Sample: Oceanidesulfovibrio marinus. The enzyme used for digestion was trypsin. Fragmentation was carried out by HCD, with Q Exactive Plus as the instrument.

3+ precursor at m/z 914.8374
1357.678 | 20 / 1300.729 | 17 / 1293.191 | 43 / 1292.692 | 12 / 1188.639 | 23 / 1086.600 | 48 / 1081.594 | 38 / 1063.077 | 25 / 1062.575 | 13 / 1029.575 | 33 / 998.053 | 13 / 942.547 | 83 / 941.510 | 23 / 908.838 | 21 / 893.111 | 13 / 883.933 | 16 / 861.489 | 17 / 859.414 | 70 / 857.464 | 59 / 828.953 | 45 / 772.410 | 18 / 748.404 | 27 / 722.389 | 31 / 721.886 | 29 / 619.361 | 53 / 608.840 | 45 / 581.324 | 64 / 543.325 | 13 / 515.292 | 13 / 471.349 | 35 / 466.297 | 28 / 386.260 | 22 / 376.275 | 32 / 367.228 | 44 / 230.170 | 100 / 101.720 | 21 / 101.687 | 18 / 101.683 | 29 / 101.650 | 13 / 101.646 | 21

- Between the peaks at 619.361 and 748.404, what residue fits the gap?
  With a residue mass of 129.043, glutamate (E) matches the gap of 129.043.

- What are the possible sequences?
  (+229.16)-HVDYDK(+229.16)PETLGPALEGGEK(+229.16) (99%)

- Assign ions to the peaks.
  intact tag = 230.170, b(1) = 367.228, y(1) = 376.275, b(2) = 466.297, y(8) 2+ = 515.292, b(3) = 581.324, b(6) 2+ = 608.840, y(4) = 619.361, b(8) 2+ = 721.886, b(8) 2+ isotope = 722.389, y(5) = 748.404, b(9) 2+ = 772.410, b(10) 2+ = 828.953, b(11) 2+ = 857.464, b(5) = 859.414, y(6) = 861.489, precursor-H2O 3+ = 908.838, b(13) 2+ = 941.510, y(14) 2+ = 942.547, b(14) 2+ = 998.053, y(8) = 1029.575, b(15) 2+ = 1062.575, b(15) 2+ isotope = 1063.077, y(16) 2+ = 1081.594, y(9) = 1086.600, y(18) 2+ = 1188.639, y(11) = 1300.729

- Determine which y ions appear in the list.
  y1, y4, y5, y6, y8, y9, y11, y14, y16 and y18.

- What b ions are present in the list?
  b1, b2, b3, b5, b6, b8, b9, b10, b11, b13, b14 and b15.

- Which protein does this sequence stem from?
  SDR family oxidoreductase (E8L03_11170, A0ABX6NFR1), residues 50 to 68.